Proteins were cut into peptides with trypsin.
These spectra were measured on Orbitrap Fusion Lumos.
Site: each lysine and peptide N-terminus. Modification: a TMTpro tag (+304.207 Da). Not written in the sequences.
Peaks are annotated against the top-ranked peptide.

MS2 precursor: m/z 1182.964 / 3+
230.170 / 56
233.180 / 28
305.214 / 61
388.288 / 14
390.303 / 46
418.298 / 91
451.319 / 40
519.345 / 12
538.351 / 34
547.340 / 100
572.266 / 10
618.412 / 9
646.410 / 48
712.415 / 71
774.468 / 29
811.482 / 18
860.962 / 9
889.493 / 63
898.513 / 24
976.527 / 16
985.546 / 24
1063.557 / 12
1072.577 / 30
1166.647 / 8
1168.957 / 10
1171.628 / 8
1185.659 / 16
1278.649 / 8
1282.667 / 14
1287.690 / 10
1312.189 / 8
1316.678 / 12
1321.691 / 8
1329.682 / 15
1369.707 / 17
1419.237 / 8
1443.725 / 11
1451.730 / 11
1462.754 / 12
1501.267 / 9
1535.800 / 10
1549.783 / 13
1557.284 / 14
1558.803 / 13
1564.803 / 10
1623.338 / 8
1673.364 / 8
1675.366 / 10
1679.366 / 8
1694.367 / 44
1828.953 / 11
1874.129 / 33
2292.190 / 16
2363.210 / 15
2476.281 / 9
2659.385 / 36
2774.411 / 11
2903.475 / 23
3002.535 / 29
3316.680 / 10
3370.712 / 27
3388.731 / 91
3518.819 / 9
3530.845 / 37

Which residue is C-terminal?
Lysine (K)

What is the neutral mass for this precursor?
Taking the proton mass 1.00728 off the m/z and then multiplying by 3 gives 3545.870 Da.

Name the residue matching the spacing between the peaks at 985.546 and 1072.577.
A gap of 87.031 fits serine (S), residue mass 87.032.

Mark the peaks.
ion	m/z
y1	451.319
y2	538.351
y4	712.415
y5	811.482
y6	898.513
y7	985.546
y8	1072.577
y9	1185.659
y25^2	1329.682
b1	418.298
b2	547.340
b3	646.410
b4	774.468
b5	889.493
b6	976.527
b7	1063.557
b10	1278.649
b24-NH3^2	1316.678
a1	390.303
a2	519.345
a3	618.412
int PSASTQ	572.266
intact tag	305.214

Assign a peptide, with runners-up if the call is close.
IEVQDSSGGTTALRPSASTQALSSSVSSSK
Reliability: very strong

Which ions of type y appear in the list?
y1, y2, y4, y5, y6, y7, y8, y9 and y25.

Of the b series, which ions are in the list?
b1, b2, b3, b4, b5, b6, b7 and b10.